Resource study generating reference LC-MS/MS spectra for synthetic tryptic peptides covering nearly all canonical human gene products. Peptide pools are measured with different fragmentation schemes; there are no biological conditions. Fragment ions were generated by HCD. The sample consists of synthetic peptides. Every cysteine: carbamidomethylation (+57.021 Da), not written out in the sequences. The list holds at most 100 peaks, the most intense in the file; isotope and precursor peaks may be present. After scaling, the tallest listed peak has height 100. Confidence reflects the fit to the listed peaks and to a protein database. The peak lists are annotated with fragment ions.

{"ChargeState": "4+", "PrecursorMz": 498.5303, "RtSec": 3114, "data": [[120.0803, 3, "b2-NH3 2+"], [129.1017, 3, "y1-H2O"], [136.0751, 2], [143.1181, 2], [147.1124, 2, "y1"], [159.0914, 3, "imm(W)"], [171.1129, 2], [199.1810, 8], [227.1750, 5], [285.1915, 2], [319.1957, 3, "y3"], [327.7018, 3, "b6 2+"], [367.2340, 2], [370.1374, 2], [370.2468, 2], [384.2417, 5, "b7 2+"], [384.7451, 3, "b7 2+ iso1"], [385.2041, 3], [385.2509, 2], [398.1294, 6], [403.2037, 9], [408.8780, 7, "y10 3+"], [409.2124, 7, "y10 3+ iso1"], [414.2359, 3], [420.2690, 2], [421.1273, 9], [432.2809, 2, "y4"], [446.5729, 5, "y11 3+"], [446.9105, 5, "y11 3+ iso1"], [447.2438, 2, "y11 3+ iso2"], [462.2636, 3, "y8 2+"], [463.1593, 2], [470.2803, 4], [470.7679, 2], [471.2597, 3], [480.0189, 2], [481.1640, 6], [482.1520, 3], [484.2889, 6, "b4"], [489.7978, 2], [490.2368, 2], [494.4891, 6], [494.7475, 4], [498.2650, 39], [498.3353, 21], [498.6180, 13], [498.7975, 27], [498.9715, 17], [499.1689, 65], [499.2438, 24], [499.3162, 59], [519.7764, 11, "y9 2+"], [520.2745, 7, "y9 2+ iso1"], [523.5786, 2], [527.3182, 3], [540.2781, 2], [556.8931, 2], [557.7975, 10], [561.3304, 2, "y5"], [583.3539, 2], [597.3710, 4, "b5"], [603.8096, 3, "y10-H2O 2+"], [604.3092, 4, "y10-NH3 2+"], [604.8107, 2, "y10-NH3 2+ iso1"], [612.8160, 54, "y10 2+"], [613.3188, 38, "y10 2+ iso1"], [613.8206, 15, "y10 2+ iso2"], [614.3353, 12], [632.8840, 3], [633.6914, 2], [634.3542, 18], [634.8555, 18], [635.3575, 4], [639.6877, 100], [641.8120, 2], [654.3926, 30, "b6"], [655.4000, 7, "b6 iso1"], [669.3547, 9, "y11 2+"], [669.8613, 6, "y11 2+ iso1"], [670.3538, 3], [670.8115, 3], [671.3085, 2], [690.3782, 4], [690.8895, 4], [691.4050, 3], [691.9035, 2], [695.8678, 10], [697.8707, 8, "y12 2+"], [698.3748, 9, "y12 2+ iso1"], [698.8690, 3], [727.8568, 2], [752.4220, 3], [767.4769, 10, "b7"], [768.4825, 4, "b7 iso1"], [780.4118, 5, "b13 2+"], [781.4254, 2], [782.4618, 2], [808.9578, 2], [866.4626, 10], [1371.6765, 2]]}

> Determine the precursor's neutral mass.
Subtract 1.00728 from the m/z and multiply the result by 4: 1990.092 Da.

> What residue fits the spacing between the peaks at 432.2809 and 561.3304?
The spacing comes out at 129.0495. That corresponds to glutamate (E), residue mass 129.0426.

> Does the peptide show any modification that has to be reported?
The answer is no.

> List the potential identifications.
VRLDLGLWDKFSELATK (prob. 99%)

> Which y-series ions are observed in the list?
y1, y3, y4, y5, y8, y9, y10, y11 and y12.

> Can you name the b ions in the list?
b4, b5, b6, b7 and b13.

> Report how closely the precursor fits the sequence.
Theoretical m/z 498.5295; mass error +1.7 ppm.